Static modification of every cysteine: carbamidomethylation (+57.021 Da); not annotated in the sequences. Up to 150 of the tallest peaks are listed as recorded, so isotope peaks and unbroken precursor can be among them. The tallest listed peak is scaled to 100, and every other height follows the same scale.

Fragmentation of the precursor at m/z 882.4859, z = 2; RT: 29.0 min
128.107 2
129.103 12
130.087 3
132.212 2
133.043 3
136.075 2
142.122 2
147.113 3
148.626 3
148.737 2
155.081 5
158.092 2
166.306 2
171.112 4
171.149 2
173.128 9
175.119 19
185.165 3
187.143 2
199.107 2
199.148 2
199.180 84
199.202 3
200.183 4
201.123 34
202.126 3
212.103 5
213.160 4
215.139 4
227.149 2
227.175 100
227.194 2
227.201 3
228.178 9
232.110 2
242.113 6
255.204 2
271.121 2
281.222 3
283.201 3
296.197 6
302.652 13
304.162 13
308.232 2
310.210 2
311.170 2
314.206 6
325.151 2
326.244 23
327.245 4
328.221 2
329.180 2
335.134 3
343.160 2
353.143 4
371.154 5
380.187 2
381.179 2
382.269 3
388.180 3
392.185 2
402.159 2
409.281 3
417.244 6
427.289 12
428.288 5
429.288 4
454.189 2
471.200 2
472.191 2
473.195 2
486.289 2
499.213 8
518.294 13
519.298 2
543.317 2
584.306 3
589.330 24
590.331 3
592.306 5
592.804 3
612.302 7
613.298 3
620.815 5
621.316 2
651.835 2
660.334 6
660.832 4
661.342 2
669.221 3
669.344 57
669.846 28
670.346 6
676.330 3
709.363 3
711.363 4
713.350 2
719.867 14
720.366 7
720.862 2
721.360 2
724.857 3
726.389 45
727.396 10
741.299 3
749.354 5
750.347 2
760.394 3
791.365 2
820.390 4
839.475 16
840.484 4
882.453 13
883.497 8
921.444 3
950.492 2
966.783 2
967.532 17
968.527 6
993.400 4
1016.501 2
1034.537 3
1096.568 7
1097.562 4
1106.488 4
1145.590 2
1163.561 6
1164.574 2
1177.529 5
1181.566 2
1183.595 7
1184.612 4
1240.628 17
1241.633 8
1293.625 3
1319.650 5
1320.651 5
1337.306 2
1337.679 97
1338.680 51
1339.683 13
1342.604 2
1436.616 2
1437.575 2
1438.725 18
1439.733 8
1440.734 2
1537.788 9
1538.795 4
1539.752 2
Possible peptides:
- LIVTPGSEQIHATIER | 99%
Mods: none
Elemental formula: C77H130N22O25
Calculated mass: 1762.9577 Da
Error: -0.3 ppm
Share of listed intensity explained: 78%
Cleavages seen: 14 of 15
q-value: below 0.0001
Protein's organism: Echinococcus multilocularis
Observed mass: 1762.957 Da
Order not shown by the fragments: none
Annotated peaks:
ion	m/z
int PG	155.081
y1-NH3	158.092
int TP-CO	171.112
int VT-CO	173.128
y1	175.119
int IV-CO	185.165
int TI-CO	187.143
int TP	199.107
a2	199.180
a2 13C	200.183
int VT	201.123
int VT 13C	202.126
int IV	213.160
int TI	215.139
b2	227.175
b2 13C	228.178
int PGS	242.113
int IVT-H2O	296.197
y2	304.162
b3-H2O	308.232
int IVT	314.206
b3	326.244
b3 13C	327.245
int TPGS	343.160
int PGSE	371.154
int GSEQ	402.159
b4-H2O	409.281
y3	417.244
b4	427.289
int PGSEQ	499.213
y4	518.294
y4 13C	519.298
y5	589.330
y5 13C	590.331
y10 2+	592.306
y10 2+ 13C	592.804
y11-NH3 2+	612.302
y11 2+	620.815
y11 2+ 13C	621.316
y12-H2O 2+	660.334
y12-H2O 2+ 13C	660.832
y12 2+	669.344
y12 2+ 13C	669.846
y12 2+ 13C2	670.346
y6-NH3	709.363
y13 2+	719.867
y13 2+ 13C	720.366
y13 2+ 13C2	720.862
y13 2+ 13C3	721.360
y6	726.389
y6 13C	727.396
y14-H2O 2+	760.394
y7	839.475
y7 13C	840.484
y8	967.532
y9	1096.568
y9 13C	1097.562
y10	1183.595
y11	1240.628
y11 13C	1241.633
y12-NH3	1320.651
y12	1337.679
y12 13C	1338.680
y12 13C2	1339.683
y13	1438.725
y13 13C	1439.733
y13 13C2	1440.734
y14	1537.788
y14 13C	1538.795

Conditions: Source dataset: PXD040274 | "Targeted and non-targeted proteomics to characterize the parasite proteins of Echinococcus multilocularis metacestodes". Organism: Echinococcus multilocularis. Sample details: material: metacestode vesicle tissue; method: nanoLC C18, Q Exactive, data-dependent label-free. The sample was digested using trypsin. The data were collected using HCD fragmentation.